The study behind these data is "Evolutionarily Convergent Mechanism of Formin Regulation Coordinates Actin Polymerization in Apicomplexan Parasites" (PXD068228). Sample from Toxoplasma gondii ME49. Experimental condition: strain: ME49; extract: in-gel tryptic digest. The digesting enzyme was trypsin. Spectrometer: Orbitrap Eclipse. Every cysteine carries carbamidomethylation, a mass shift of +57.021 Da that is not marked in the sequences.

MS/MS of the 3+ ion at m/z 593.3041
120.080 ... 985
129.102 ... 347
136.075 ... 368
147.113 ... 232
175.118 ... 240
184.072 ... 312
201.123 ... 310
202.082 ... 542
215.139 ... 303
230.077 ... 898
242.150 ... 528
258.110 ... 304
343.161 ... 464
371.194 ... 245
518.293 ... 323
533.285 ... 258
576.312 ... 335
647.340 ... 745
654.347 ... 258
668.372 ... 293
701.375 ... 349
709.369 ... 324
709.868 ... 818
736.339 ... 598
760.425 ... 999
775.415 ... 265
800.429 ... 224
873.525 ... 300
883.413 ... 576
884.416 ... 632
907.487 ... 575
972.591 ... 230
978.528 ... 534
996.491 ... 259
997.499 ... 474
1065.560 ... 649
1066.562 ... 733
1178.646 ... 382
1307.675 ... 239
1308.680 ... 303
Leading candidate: NDLQELSAFLEENKK
Reliability: 0.99
Formula: C77H124N20O28; Precursor error: +0.6 ppm; Share of listed intensity explained: 68%; Bonds covered: 11 of 14; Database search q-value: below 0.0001; Source protein: Pyridine nucleotide-disulfide oxidoreductase domain-containing protein (TGME49_207620, A0A125YZL8); Order not fixed by the main ion series: N1-D2, E12-K14
Peak identities: 120.080 imm. F, 129.102 y1-H2O, 147.113 y1, 201.123 LS internal, 202.082 a2, 230.077 b2, 242.150 LQ internal, 258.110 QE internal, 343.161 b3, 371.194 LQE internal, 518.293 y4, 533.285 y9^2, 647.340 y5, 654.347 y11^2, 709.369 y12-H2O^2, 709.868 y12-NH3^2, 760.425 y6, 907.487 y7, 978.528 y8, 1065.560 y9, 1066.562 y9 isotope, 1178.646 y10, 1307.675 y11, 1308.680 y11 isotope